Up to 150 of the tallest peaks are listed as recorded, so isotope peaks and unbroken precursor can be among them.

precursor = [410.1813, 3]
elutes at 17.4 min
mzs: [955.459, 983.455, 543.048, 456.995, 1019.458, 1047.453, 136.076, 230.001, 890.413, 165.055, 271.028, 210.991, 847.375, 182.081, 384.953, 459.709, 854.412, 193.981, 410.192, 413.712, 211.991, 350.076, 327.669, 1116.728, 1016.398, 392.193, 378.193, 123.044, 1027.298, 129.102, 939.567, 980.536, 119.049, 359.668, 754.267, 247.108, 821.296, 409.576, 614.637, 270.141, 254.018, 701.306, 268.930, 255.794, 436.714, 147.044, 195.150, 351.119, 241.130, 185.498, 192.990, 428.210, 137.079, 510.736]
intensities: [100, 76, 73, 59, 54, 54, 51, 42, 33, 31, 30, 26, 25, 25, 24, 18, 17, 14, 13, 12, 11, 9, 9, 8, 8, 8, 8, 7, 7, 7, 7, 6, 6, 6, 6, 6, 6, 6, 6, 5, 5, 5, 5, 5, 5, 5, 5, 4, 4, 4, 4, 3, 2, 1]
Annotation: [(182.081, "y1 +Y"), (359.668, "b5^2"), (847.375, "b6 +E"), (459.709, "b7^2 +A"), (1047.453, "b8 +E"), (701.306, "b5-NH3"), (854.412, "b7-CH4SO"), (983.455, "b8-CH4SO"), (1019.458, "a8"), (136.076, "imm(Y)"), (137.079, "imm(Y) M+1")]
Suggested sequence: REM[Oxidation]EREAEY, probability 0.98
Mods: oxidation on M3; Molecular formula: C49H77N15O20S; Error: +2.5 ppm; Intensity explained: 34%; Organism: Homo sapiens; Precursor neutral mass: 1227.522 Da

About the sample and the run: The material is from Homo sapiens. Sample conditions: material: primary tumor tissue (sigmoid colon); clinical group: colon adenocarcinoma; extract: HLA class I peptides (W6/32 immunoprecipitation). The peptides were measured without protease digestion. Instrument of acquisition: Orbitrap Ascend.